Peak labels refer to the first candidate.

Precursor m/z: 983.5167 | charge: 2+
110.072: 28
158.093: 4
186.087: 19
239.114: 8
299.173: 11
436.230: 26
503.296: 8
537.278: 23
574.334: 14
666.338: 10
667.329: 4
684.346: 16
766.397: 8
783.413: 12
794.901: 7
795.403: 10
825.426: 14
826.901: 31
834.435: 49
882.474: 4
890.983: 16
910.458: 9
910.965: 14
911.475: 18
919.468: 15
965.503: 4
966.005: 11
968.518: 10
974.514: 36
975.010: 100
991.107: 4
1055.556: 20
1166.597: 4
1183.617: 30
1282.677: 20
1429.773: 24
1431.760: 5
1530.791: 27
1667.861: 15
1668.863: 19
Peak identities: 975.010 (parent-17(2+)) | 834.435 (y15(2+)) | 974.514 (parent-18(2+)) | 1183.617 (y11) | 110.072 (immonium H) | 1530.791 (y14) | 436.230 (b4) | 1429.773 (y13) | 537.278 (b5) | 1282.677 (y12) | 1055.556 (y10) | 186.087 (b2) | 1668.863 (y15 isotope) | 911.475 (b8) | 890.983 (y16(2+)) | 684.346 (b6) | 1667.861 (y15) | 825.426 (y15-18(2+)) | 574.334 (y5) | 910.965 (b17(2+) isotope) | 783.413 (b7) | 299.173 (b3) | 968.518 (y9) | 666.338 (b6-18) | 910.458 (b17(2+)) | 766.397 (b7-17) | 503.296 (y4) | 239.114 (internal-HT) | 158.093 (a2) | 1166.597 (y11-17) | 667.329 (b6-17) | 882.474 (y16-17(2+))
ID: NAIHTFVQSGSHLAAREK
Estimated probability: 99%
Alternative assignments: n/a
Molecular formula: C85H136N28O26
Calculated mass: 1965.0181 Da
Mass error: +0.4 ppm
Share of listed intensity explained: 88%
Bonds covered: 11 of 17
Protein match: Catalase (CAT, P04040)
Organism: Homo sapiens

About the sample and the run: Origin (species): Homo sapiens. Experimental condition: method: Q Exactive, LC-MS/MS. The protease here was trypsin. Fragmented by HCD.